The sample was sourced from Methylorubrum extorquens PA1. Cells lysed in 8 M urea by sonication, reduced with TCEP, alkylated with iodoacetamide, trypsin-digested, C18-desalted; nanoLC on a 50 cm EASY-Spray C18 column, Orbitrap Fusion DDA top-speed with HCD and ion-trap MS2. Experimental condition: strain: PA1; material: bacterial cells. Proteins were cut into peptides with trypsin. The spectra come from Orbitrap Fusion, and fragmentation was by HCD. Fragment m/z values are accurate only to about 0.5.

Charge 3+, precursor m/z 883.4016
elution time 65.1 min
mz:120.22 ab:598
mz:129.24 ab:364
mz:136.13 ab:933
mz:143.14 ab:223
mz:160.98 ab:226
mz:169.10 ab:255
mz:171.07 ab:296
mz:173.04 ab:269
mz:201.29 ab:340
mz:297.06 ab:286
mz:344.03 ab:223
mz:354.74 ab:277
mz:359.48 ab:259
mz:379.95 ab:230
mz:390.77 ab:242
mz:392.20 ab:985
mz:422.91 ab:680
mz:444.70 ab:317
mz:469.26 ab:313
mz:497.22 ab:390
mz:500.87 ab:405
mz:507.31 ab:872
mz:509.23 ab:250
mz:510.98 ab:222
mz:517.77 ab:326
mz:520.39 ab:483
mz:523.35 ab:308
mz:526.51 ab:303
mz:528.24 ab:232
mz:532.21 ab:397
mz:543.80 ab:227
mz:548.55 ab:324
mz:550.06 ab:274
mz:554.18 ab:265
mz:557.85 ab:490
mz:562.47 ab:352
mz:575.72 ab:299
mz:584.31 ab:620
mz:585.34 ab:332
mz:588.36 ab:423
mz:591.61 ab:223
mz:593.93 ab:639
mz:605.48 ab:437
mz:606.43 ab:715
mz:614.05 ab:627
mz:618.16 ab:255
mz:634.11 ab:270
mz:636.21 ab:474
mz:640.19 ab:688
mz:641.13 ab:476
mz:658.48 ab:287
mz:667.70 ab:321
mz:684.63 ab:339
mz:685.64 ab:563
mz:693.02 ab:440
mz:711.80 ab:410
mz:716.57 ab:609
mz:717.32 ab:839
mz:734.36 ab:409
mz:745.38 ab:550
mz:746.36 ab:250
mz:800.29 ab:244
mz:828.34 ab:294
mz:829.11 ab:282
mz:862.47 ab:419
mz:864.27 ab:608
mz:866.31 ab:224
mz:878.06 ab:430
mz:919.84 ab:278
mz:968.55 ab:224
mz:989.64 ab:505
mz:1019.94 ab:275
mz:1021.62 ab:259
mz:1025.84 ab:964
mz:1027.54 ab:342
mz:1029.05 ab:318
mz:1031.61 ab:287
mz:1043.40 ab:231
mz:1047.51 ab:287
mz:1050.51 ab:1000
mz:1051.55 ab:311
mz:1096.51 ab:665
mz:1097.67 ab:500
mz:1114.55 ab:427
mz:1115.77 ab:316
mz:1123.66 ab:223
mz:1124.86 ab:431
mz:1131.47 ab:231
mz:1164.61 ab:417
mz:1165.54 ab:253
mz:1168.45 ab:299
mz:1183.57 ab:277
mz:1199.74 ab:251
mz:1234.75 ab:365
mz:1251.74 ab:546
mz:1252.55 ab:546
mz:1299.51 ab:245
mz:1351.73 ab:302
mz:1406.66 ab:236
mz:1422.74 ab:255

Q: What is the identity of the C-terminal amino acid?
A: Lysine, i.e. K.

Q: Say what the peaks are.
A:
- y4, 392.20
- y5 +D, 507.31
- y6 +V, 606.43
- y7 +Q, 734.36
- y8 +Q, 862.47
- y10 +GM, 1050.51
- y11 +N, 1164.61
- y14²⁺ +AVS, 711.80
- b2 +GD, 173.04
- b6, 588.36
- b7 +E, 717.32
- b7²⁺, 359.48
- b9 +FY, 1027.54
- b10 +S, 1114.55
- b10²⁺, 557.85
- b15²⁺, 800.29
- b16²⁺ +G, 828.34
- b10-H2O, 1096.51
- b24²⁺ or y12, 1251.74
- immonium F, 120.22
- immonium Y, 136.13
- y10+i, 1051.55
- b10-H2O+i, 1097.67
- y11+i, 1165.54

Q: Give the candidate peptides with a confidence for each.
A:
#1 GDDSRGEFYSIAVSNGMQQVDSGTK (prob. 0.99)

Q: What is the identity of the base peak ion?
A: It is y10 at m/z 1050.51: the last 10 residues (GMQQVDSGTK), charge 1+.

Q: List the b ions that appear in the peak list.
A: b2, b6, b7, b9, b10, b15 and b16.